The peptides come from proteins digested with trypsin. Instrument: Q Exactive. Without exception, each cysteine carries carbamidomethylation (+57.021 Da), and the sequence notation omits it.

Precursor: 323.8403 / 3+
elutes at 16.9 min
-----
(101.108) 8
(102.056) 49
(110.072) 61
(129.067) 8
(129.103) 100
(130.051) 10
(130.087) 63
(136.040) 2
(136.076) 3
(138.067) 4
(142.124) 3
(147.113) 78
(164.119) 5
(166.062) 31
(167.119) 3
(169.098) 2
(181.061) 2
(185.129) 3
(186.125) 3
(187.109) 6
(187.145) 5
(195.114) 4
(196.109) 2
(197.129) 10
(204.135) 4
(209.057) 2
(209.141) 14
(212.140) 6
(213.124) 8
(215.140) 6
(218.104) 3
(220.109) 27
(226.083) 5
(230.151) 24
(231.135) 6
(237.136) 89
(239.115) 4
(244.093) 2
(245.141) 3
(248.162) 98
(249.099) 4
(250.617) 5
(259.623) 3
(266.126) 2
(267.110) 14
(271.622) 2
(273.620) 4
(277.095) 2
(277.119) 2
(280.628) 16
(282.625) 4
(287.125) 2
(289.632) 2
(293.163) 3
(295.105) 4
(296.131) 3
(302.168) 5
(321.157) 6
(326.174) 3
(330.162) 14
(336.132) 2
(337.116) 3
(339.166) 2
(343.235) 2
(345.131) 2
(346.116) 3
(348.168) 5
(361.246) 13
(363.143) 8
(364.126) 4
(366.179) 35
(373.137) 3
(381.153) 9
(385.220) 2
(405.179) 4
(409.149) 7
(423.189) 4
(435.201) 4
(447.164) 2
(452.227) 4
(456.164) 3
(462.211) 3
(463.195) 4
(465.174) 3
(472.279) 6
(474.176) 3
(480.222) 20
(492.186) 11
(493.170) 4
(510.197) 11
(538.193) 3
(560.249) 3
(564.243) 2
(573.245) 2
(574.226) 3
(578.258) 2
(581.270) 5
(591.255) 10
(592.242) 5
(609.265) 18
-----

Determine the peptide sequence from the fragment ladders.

The 3+ precursor ion, m/z 323.8403, has neutral mass 968.499 Da.

Here is the y series, read from the C-terminus and starting from water plus a proton (19.018):
y1 147.113: +128.095 = K
y2 248.162: +101.049 = T
y3 361.246: +113.084 = L/I
Last y ion to whole peptide (MH+): 608.26 = a stretch that the mass alone does not identify

b series, N-terminal residue first, counted from a proton (1.007):
b2 237.136: +236.129 = maybe H + V; order not shown
b3 366.179: +129.043 = E
b4 480.222: +114.043 = N
b5 609.265: +129.043 = E
Going from the last b ion to the whole peptide (MH+ minus water): 342.23 = a stretch that the mass alone does not identify

Reading, N- to C-terminus: {236.129}ENELTK (unresolved stretches are given as masses). Each L may be isoleucine.

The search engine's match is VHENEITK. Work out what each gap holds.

236.129 Da is VH, whose residues add up to 236.127.
Calculated mass 968.493 Da; observed 968.499 Da.

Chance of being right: 99%
What each peak is: y1 at 147.113, y2 at 248.162, y3 at 361.246, b2 at 237.136, b3 at 366.179, b4 at 480.222, b5 at 609.265, y1-H2O at 129.103, y1-NH3 at 130.087, y2-H2O at 230.151, y2-NH3 at 231.135, y3-H2O at 343.235, y4-H2O at 472.279, b3-H2O at 348.168, b4-H2O at 462.211, b4-NH3 at 463.195, b5-H2O at 591.255, b5-NH3 at 592.242, b5-H2O++ at 296.131, a2 at 209.141, a4 at 452.227, a5 at 581.270, int(IT-CO) at 187.145, int(IT-H2O) at 197.129, int(IT) at 215.140, int(EN-H2O) at 226.083, int(HE-CO) at 239.115, int(EN) at 244.093, int(HE-H2O) at 249.099, int(HE) at 267.110, int(HEN-H2O) at 363.143, int(ENE) at 373.137, int(HEN) at 381.153, int(HENE) at 510.197, K immonium at 101.108, E immonium at 102.056, H immonium at 110.072